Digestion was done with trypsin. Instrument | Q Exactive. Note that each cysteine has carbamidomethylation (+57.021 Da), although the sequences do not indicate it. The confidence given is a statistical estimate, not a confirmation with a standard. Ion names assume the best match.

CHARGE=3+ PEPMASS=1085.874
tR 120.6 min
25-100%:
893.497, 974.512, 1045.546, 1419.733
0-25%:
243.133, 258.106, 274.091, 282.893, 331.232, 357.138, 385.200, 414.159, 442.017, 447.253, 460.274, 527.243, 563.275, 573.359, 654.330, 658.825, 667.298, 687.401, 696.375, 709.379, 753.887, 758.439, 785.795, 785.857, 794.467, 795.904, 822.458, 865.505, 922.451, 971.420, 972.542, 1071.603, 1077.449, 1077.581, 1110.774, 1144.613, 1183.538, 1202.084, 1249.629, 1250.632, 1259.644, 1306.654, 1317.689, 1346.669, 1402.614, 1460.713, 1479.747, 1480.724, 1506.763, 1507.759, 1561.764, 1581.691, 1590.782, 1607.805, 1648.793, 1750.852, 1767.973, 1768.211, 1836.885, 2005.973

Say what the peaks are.
331.232  y3 +ALK
460.274  y4 +E
573.359  y5 +L
687.401  y6 +N
758.439  y7 +A
974.512  y9 +SE
1045.546  y10 +A
1144.613  y11 +V
1259.644  y12 +D
1346.669  y13 +S
1460.713  y14 +N
1561.764  y15 +T
1648.793  y16 +S
1836.885  y18 +ST
385.200  b3 +RPM
709.379  b6 +PLN
822.458  b7 +I
893.497  b8 +A
447.253  b8^2+
1077.581  b10 +PS
1249.629  b12 +GD
1306.654  b13 +G
1419.733  b14 +L
1506.763  b15 +S
753.887  b15^2+
1607.805  b16 +T
972.542  b9-H2O
1590.782  b16-NH3
795.904  b16-NH3^2+
794.467  a7
865.505  a8
243.133  internal LE
357.138  internal PSGD
414.159  internal PSGDG
527.243  internal PSGDGL
1250.632  b12 13C

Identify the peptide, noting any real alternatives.
1. RPMPLNIAPSGDGLSTSTNSDVASEANLEALK: 0.99

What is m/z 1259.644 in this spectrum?
The peak at m/z 1259.644 comes from y12, that is, the last 12 residues (DVASEANLEALK), charge 1+.

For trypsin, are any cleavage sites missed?
Count: 0.

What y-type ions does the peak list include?
y3, y4, y5, y6, y7, y9, y10, y11, y12, y13, y14, y15, y16 and y18.